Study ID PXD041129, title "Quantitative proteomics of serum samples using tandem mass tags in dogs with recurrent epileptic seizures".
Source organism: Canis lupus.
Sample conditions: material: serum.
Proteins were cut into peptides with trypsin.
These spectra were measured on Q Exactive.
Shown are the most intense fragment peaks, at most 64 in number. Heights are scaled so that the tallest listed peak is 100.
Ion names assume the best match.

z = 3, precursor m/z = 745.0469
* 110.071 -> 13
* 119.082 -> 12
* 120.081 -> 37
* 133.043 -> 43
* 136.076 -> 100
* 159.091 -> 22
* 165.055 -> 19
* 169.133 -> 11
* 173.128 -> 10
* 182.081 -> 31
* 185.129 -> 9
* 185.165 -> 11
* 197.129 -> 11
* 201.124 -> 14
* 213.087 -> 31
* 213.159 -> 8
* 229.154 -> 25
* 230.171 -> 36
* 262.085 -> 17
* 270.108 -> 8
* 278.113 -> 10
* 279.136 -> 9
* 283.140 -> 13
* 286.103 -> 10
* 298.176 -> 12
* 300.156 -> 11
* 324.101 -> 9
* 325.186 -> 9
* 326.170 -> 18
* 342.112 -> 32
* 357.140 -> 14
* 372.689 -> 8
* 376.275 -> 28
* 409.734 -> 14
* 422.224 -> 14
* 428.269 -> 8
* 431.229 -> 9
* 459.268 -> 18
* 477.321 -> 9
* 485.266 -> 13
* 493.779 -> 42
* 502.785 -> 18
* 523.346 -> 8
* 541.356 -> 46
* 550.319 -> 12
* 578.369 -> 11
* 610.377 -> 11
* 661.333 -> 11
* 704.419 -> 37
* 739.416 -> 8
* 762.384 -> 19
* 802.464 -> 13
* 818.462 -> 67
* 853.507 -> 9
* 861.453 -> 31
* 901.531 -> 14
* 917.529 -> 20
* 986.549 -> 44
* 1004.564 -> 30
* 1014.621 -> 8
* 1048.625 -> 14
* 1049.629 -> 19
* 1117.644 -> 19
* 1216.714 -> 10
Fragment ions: {"133.043": "immonium C(cam)", "136.076": "immonium Y", "182.081": "y1", "230.171": "whole tag", "324.101": "y2-H2O", "342.112": "y2", "428.269": "b2", "523.346": "b3-H2O", "541.356": "b3", "704.419": "b4", "818.462": "b5", "917.529": "b6", "986.549": "b7-H2O", "1004.564": "b7", "1117.644": "b8", "1216.714": "b9"}
Proposed sequence: (tmt)-PTLYNVSLVLSDTASTC(cam)Y (confidence 0.99)
Modified residues: a TMT 6/10/11-plex tag on the N-terminus and carbamidomethylation on C17 | Mass error: +0.1 ppm | Backbone bonds with an ion: 10 of 17 | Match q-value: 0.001 | Protein's organism: Canis lupus | Residues whose order the peaks leave open: P1-T2, L10-T16